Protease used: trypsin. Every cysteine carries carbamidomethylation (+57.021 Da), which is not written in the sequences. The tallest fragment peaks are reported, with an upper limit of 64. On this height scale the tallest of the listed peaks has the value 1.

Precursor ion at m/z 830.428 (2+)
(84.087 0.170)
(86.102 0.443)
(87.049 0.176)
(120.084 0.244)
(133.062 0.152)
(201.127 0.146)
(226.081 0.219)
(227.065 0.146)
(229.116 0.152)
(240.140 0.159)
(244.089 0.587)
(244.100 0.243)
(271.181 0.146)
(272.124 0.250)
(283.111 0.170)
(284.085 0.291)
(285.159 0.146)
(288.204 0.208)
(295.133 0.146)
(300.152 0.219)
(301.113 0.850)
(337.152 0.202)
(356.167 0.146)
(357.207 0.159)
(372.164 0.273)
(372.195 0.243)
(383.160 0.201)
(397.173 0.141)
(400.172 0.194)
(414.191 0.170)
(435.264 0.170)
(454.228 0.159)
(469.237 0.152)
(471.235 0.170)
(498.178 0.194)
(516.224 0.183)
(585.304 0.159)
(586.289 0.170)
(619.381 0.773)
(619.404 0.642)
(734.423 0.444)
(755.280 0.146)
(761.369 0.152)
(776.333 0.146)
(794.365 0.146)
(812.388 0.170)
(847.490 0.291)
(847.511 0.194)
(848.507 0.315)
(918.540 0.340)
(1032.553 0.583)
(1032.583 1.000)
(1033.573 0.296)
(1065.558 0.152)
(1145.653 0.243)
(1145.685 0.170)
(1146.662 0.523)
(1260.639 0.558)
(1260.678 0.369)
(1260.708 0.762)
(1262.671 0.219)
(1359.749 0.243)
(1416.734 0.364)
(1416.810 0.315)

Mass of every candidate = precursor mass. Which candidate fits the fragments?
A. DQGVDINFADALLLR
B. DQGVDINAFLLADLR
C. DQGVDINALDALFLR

DQGVDINALDALFLR, listed as C. Series b and y, matched ions: 9 for A, 10 for B and 13 for C.

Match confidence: almost certain, 99%
Ion assignments:
226.081	b2-H2O
227.065	b2-NH3
244.089	b2
271.181	y2-NH3
272.124	GVD internal
284.085	b3-NH3
288.204	y2
301.113	b3
383.160	b4-NH3
435.264	y3
498.178	b5-NH3
619.381	y5
734.423	y6
847.511	y7
918.540	y8
1032.583	y9
1145.653	y10
1260.708	y11
1359.749	y12
1416.810	y13